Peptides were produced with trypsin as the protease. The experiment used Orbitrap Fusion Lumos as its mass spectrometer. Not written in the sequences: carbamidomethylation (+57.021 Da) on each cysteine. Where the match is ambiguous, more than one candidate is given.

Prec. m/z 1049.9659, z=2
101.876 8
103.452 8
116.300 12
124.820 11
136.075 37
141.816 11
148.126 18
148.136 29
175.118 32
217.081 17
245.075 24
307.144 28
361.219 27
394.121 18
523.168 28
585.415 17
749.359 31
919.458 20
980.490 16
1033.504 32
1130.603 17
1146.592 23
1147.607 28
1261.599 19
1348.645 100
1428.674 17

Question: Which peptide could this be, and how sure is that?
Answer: DEYDDLSDLNAVQMESVR - very high

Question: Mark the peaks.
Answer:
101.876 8 n/a
103.452 8 n/a
116.300 12 n/a
124.820 11 n/a
136.075 37 imm Y
141.816 11 n/a
148.126 18 n/a
148.136 29 n/a
175.118 32 y1
217.081 17 a2
245.075 24 b2
307.144 28 n/a
361.219 27 y3
394.121 18 int. YDD
523.168 28 b4
585.415 17 n/a
749.359 31 y6
919.458 20 y8
980.490 16 n/a
1033.504 32 y9
1130.603 17 n/a
1146.592 23 y10
1147.607 28 n/a
1261.599 19 y11
1348.645 100 y12
1428.674 17 n/a

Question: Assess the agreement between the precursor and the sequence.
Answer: With a calculated m/z of 1049.9653, the error comes to +0.6 ppm.

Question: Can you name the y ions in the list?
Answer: y1, y3, y6, y8, y9, y10, y11 and y12.

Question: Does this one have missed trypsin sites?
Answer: None.